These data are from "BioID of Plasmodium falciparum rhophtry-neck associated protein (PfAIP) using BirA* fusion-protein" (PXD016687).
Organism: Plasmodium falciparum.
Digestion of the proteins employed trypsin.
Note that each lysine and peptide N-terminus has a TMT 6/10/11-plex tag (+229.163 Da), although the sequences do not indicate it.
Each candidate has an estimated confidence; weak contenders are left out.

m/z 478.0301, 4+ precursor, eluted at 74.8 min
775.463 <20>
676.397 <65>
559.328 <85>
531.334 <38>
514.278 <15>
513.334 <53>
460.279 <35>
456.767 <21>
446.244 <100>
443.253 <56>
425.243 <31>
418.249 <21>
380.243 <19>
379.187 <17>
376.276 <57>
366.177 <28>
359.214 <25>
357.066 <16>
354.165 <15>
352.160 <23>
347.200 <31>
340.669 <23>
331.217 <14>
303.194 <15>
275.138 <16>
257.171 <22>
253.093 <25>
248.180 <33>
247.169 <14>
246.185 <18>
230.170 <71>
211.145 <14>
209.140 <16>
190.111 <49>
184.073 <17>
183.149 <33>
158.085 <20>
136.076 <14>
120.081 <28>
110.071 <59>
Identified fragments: y1 +K at 376.276, y2 +H at 513.334, y2²⁺ at 257.171, y3 +Y at 676.397, y4 +V at 775.463, y5²⁺ +H at 456.767, y6²⁺ +D at 514.278, b1 +Q[Deamidated] at 359.214, b2 +S at 446.244, b3 +L at 559.328, a1 at 331.217, a2 at 418.249, a3 at 531.334, internal LP-CO at 183.149, internal LP at 211.145, internal DH at 253.093, internal DHV at 352.160, internal IDH at 366.177, Imm-H at 110.071, Imm-Y at 136.076, intact tag at 230.170
Possible peptides:
1. Q[Deamidated]SLPIIDHVYHK | 99%
Formula: C83[13C]8H143N19[15N]2O23 | Theoretical neutral mass: 1908.0875 Da | Error: +2.0 ppm | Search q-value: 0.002 | Protein: High molecular weight rhoptry protein 2 (RhopH2, Q8I060) | Precursor neutral mass: 1908.091 Da